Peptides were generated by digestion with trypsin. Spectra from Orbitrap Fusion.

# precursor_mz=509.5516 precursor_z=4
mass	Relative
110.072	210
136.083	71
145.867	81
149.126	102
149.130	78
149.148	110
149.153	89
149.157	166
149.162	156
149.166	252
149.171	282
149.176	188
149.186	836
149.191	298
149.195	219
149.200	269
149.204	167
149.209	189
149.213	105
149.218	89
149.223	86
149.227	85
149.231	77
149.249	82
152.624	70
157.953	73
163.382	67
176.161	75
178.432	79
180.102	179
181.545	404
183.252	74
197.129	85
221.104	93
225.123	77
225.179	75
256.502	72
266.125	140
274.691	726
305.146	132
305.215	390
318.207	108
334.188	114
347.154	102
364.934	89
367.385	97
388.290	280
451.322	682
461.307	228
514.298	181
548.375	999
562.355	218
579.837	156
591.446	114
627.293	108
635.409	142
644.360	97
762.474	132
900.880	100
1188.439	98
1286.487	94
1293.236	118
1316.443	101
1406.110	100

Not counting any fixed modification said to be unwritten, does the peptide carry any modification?
Yes. On the peptide: oxidation on M2, a TMTpro tag on K7 and a TMTpro tag on K12.

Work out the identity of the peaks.
451.322 y1
548.375 y2
274.691 y2^2
635.409 y3
318.207 y3^2
627.293 b5
579.837 b7^2
644.360 b8^2
197.129 b2-CH4SO
334.188 b3-CH4SO
305.146 b5-H2O^2
762.474 int(TVK(tmtpro)E)
110.072 immonium H
305.215 cleaved tag

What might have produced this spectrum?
{"IM(ox)HQTVK(tmtpro)ELSPK(tmtpro)": 0.98}